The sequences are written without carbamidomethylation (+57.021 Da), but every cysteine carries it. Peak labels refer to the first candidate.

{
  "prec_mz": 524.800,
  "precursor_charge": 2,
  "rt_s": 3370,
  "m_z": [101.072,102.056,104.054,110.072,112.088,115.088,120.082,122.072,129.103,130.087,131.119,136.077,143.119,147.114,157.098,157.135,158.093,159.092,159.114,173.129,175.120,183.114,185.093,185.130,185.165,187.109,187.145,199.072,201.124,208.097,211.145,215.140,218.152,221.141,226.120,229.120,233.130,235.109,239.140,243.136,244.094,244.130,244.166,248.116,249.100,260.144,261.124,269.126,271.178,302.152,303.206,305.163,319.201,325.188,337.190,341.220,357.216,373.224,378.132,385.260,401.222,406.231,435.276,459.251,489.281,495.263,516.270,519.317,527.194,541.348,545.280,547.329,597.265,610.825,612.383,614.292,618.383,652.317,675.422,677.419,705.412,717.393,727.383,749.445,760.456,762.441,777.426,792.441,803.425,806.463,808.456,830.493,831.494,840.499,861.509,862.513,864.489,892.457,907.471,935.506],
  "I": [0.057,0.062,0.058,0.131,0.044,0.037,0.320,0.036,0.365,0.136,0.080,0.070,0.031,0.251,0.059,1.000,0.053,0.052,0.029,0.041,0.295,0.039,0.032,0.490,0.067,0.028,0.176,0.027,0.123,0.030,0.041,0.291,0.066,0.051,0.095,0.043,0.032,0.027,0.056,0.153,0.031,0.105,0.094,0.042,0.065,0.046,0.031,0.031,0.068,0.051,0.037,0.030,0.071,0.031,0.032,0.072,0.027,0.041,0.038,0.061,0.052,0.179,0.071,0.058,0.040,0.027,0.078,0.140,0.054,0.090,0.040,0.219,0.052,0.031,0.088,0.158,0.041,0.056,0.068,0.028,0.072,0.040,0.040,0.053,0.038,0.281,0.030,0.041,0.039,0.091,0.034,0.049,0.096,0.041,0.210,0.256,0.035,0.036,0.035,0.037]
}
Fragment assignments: 102.06 imm(E), 104.05 imm(M), 120.08 imm(F), 129.10 y1-18, 130.09 y1-17, 147.11 y1, 215.14 a2, 243.14 b2, 303.21 y3, 459.25 y8-18^2+, 547.33 y5, 675.42 y6, 803.43 b7, 806.46 y7, 935.51 y8
Best candidate: LEMKPFGVK, 99%
Intensity explained: 24%
Cleavages seen: 7 of 8
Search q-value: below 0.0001
Protein: Acylglycerone-phosphate reductase (AYR1, A0A1D8PJ12)
Residues: 166-174
Species: Candida albicans
Neutral mass: 1047.585 Da
Residues the ladder does not order: P5-F6
Apparently also in the isolation window: RDVQDIFR, charge 2, m/z 524.78; its peaks: 175.12 y1, 435.28 y3, 614.29 b5, 727.38 b6, 777.43 y6, 892.46 y7

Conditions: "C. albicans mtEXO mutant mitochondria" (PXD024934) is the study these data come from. This one is from Candida albicans. Conditions of this sample: material: isolated mitochondria; extract: FASP trypsin digest. enzyme=trypsin. Spectra from LTQ Orbitrap Elite, fragmentation method HCD.